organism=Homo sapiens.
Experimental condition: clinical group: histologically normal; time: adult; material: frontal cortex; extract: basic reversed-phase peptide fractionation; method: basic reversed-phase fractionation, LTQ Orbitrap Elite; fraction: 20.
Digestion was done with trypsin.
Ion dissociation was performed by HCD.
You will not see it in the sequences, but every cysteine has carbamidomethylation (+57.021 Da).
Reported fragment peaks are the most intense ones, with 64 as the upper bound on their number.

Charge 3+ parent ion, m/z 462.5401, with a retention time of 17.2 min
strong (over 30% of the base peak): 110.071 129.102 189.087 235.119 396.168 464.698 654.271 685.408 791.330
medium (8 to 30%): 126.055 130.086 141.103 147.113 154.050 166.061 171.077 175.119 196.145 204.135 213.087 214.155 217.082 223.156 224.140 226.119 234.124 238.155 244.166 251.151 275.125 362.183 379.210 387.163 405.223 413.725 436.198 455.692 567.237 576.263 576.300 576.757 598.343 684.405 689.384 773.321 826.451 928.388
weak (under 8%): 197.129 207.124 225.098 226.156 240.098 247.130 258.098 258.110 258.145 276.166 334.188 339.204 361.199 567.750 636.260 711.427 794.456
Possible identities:
1. SEQLHHSMCTR (secure, 99%)
Molecular formula: C54H88N20O19S2
Calculated mass: 1384.5976 Da
Mass error: +0.6 ppm
Bonds covered: 8 of 10
Protein match: Lysosomal-trafficking regulator (LYST, Q99698)
Protein positions: 488-498
Organism: Homo sapiens
What each peak is: 175.119 is y1+; 276.166 is y2+; 436.198 is y3+; 567.237 is y4+; 654.271 is y5+; 791.330 is y6+; 396.168 is y6++; 928.388 is y7+; 464.698 is y7++; 217.082 is b2+; 636.260 is y5-H2O+; 773.321 is y6-H2O+; 387.163 is y6-H2O++; 455.692 is y7-H2O++; 576.263 is y9-H2O++; 576.757 is y9-NH3++; 189.087 is a2+; 223.156 is internal LH-CO; 225.098 is internal HS; 240.098 is internal EQ-H2O; 247.130 is internal HH-CO; 251.151 is internal LH; 258.110 is internal EQ; 275.125 is internal HH; 379.210 is internal QLH; 110.071 is imm H